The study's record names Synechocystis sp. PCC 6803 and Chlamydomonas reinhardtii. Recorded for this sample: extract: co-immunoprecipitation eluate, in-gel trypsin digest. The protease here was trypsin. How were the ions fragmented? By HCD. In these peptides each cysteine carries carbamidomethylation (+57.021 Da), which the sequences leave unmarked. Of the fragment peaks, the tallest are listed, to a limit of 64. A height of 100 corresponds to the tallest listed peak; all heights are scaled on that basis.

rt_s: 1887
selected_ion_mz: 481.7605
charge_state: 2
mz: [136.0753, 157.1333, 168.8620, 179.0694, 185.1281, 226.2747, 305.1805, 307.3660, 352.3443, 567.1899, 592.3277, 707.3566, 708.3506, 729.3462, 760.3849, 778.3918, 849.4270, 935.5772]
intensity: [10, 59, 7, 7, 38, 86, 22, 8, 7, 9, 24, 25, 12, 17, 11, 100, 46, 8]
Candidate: LAADSSLGTK, probability 0.99
Modifications: none
Calculated monoisotopic mass: 961.5080 Da
Precursor mass error: -1.6 ppm
Explained intensity: 65%
Cleavages seen: 5 of 9
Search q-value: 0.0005
Source protein: Uncharacterized protein (CHLRE_07g313450v5, A0A2K3DII2)
Position in protein: 242-251
Explained peaks: 157.1333 [a2+]; 185.1281 [b2+]; 305.1805 [y3+]; 592.3277 [y6+]; 707.3566 [y7+]; 760.3849 [y8-H2O+]; 778.3918 [y8+]; 849.4270 [y9+]